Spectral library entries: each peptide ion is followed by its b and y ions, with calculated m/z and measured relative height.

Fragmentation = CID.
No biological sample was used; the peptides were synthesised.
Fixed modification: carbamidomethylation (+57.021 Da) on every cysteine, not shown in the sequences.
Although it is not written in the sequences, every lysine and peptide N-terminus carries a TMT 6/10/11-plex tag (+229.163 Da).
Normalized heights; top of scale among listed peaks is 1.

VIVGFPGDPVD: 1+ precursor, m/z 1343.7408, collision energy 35
442.323=0.08 b2+ | 541.391=0.12 b3+ |
598.413=0.16 b4+ | 599.267=0.07 y6+ |
745.481=0.41 b5+ | 746.336=0.04 y7+ |
899.555=0.02 b7+ | 902.425=0.01 y9+ |
1014.582=1.00 b8+ | 1015.509=0.07 y10+ |
1111.635=0.01 b9+ | 1210.703=0.15 b10+

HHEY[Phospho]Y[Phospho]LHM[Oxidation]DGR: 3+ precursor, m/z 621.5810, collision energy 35
232.140=0.36 y2+ | 252.648=0.01 b2++ |
316.134=0.04 y5++ | 317.169=0.05 b3++ |
347.167=0.04 y3+ | 367.229=0.11 b1+ |
372.677=0.02 y6++ | 438.684=0.10 b4++ |
494.203=0.10 y4+ | 504.288=0.14 b2+ |
560.199=0.33 b5++ | 615.706=0.12 y8++ |
631.262=0.10 y5+ | 633.331=0.08 b3+ |
680.227=0.03 y9++ | 685.270=0.11 b7++ |
744.346=0.05 y6+ | 748.757=0.11 y10++ |
758.788=0.07 b8++ | 816.301=1.00 b9++ |
844.812=0.03 b10++ | 876.360=0.01 b4+ |
987.375=0.01 y7+ | 1230.405=0.01 y8+ |
1232.474=0.06 b6+

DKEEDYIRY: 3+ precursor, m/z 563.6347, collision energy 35
182.081=0.01 y1+ | 338.182=0.03 y2+ |
345.197=0.09 b1+ | 351.731=0.01 b2++ |
416.252=0.11 b3++ | 451.266=0.08 y3+ |
480.774=0.09 b4++ | 494.225=0.10 y7++ |
538.287=1.00 b5++ | 614.330=0.35 y4+ |
619.819=0.35 b6++ | 672.854=0.20 y8++ |
676.361=0.20 b7++ | 729.357=0.06 y5+ |
754.411=0.02 b8++ | 858.399=0.04 y6+ |
987.442=0.02 y7+

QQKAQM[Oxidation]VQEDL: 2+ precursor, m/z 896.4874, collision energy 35
358.229=0.02 b1+ | 486.287=0.03 b2+ |
521.824=0.06 b5++ | 595.342=0.08 b6++ |
644.876=0.14 b7++ | 708.905=0.22 b8++ |
750.334=0.03 y6+ | 773.427=0.23 b9++ |
830.940=1.00 b10++ | 843.545=0.08 b3+ |
878.392=0.08 y7+ | 914.582=0.05 b4+ |
1042.641=0.05 b5+ | 1189.676=0.02 b6+ |
1288.745=0.03 b7+

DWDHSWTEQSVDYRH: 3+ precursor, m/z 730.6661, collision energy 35
312.178=0.03 y2+ | 345.197=0.09 b1+ |
392.185=0.13 b4++ | 435.701=0.28 b5++ |
452.717=0.05 y7++ | 475.241=0.64 y3+ |
517.239=0.03 y8++ | 528.740=0.13 b6++ |
531.276=0.02 b2+ | 567.762=0.04 y9++ |
579.264=0.12 b7++ | 590.268=0.19 y4+ |
643.786=0.23 b8++ | 646.303=0.42 b3+ |
660.802=0.11 y10++ | 689.337=0.23 y5+ |
704.318=0.19 y11++ | 707.815=0.52 b9++ |
751.331=0.13 b10++ | 772.847=0.20 y12++ |
776.369=0.30 y6+ | 783.362=0.25 b4+ |
800.865=0.03 b11++ | 858.379=1.00 b12++ |
870.394=0.14 b5+ | 904.427=0.24 y7+ |
923.401=0.10 y14++ | 939.910=0.10 b13++ |
1017.961=0.53 b14++ | 1033.470=0.20 y8+ |
1056.474=0.06 b6+ | 1134.517=0.24 y9+ |
1157.521=0.02 b7+ | 1286.564=0.04 b8+ |
1320.597=0.06 y10+ | 1407.629=0.03 y11+

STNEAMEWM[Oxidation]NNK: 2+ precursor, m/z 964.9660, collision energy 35
661.335=0.67 b4+ | 732.373=0.33 b5+ |
863.413=0.67 b6+ | 937.476=0.67 y5+ |
992.456=1.00 b7+ | 1178.535=0.33 b8+

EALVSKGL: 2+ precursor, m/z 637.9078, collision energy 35
359.213=0.30 b1+ | 430.250=0.31 b2+ |
458.805=0.08 y7++ | 543.334=1.00 b3+ |
546.381=0.12 y3+ | 572.361=0.90 b7++ |
633.413=0.15 y4+ | 642.402=0.12 b4+ |
729.434=0.09 b5+ | 732.482=0.39 y5+ |
845.566=0.26 y6+ | 916.603=0.39 y7+

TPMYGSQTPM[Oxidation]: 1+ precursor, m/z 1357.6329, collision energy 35
559.311=0.03 b3+ | 722.374=0.09 b4+ |
779.396=0.05 b5+ | 866.428=0.07 b6+ |
994.487=0.30 b7+ | 1027.422=0.20 y9+ |
1095.534=1.00 b8+ | 1192.587=0.03 b9+

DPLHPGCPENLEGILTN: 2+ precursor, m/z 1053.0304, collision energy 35
345.197=0.38 b1+ | 442.250=0.03 b2+ |
555.334=0.21 b3+ | 616.800=0.04 b9++ |
673.822=0.09 b10++ | 692.393=1.00 b4+ |
730.364=0.22 b11++ | 789.446=0.01 b5+ |
794.885=0.34 b12++ | 823.396=0.98 b13++ |
846.467=0.05 b6+ | 873.468=0.02 y8+ |
879.938=0.78 b14++ | 880.935=0.61 y16++ |
936.480=0.83 b15++ | 987.004=0.13 b16++ |
1002.510=0.03 y9+ | 1006.498=0.16 b7+ |
1099.563=0.05 y10+ | 1232.593=0.09 b9+ |
1316.615=0.01 y12+ | 1346.636=0.05 b10+ |
1413.668=0.39 y13+ | 1459.720=0.07 b11+ |
1550.727=0.03 y14+ | 1588.763=0.06 b12+ |
1645.784=0.02 b13+ | 1758.868=0.03 b14+ |
1760.864=0.21 y16+

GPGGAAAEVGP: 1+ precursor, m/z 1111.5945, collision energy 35
441.266=0.02 b3+ | 498.287=0.05 b4+ |
569.324=0.13 b5+ | 640.362=0.19 b6+ |
711.399=0.24 b7+ | 825.410=0.07 y10+ |
840.441=1.00 b8+ | 939.510=0.97 b9+ |
996.531=0.64 b10+

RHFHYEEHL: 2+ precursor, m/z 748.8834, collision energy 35
269.161=0.05 y2+ | 386.271=0.04 b1+ |
398.203=0.04 y3+ | 404.232=0.02 b4++ |
485.764=0.03 b5++ | 487.722=0.02 y7++ |
523.330=0.03 b2+ | 527.246=0.05 y4+ |
550.285=0.17 b6++ | 614.807=0.51 b7++ |
670.399=0.20 b3+ | 683.336=1.00 b8++ |
690.309=0.16 y5+ | 807.458=0.11 b4+ |
827.368=0.10 y6+ | 970.521=0.10 b5+ |
974.437=0.04 y7+ | 1099.563=0.18 b6+ |
1111.496=0.07 y8+ | 1228.606=0.19 b7+